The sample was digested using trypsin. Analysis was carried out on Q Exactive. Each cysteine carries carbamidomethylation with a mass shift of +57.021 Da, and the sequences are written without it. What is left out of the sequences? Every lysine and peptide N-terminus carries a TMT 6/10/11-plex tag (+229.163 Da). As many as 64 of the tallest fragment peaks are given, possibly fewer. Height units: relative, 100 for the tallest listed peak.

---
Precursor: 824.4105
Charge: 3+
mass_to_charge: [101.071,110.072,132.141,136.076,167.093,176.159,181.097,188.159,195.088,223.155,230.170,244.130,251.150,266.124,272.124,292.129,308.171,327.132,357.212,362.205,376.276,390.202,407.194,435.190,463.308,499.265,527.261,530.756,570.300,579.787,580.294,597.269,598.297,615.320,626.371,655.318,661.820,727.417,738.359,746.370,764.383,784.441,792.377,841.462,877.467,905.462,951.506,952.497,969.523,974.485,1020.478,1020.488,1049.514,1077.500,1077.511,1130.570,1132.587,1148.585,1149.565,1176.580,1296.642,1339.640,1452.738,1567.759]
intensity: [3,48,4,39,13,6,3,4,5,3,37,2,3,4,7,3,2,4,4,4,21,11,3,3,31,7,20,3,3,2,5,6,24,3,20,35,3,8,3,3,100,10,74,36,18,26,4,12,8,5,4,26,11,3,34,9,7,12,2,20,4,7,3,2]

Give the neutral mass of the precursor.
2470.210 Da [(m/z − 1.00728) × 3].

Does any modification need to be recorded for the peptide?
Yes, as follows: deamidation on N7.

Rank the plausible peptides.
{"CHAGHLN(+0.98)GVYYQGGTYSK": "firm, 99%"}

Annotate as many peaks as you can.
Q immonium at 101.071 | H immonium at 110.072 | Y immonium at 136.076 | internal-GH-CO at 167.093 | internal-GH at 195.088 | y2-H2O(2+) at 223.155 | whole tag at 230.170 | internal-HL at 251.150 | internal-HAG at 266.124 | internal-N(+0.98)GV at 272.124 | internal-YQ at 292.129 | internal-GHL at 308.171 | internal-YY at 327.132 | a1 at 362.205 | y1 at 376.276 | b1 at 390.202 | internal-N(+0.98)GVY at 435.190 | y2 at 463.308 | a2 at 499.265 | b2 at 527.261 | a3 at 570.300 | b9-H2O(2+) at 579.787 | b3 at 598.297 | y3 at 626.371 | b4 at 655.318 | y4 at 727.417 | a5 at 764.383 | y5 at 784.441 | b5 at 792.377 | y6 at 841.462 | a6 at 877.467 | b6 at 905.462 | y7-H2O at 951.506 | y7-NH3 at 952.497 | y7 at 969.523 | b7 at 1020.488 | a8 at 1049.514 | b8 at 1077.511 | y8 at 1132.587 | a9 at 1148.585 | b9 at 1176.580 | b10 at 1339.640

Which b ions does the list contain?
b1, b2, b3, b4, b5, b6, b7, b8, b9 and b10.

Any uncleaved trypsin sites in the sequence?
No missed sites.

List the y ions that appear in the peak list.
y1, y2, y3, y4, y5, y6, y7 and y8.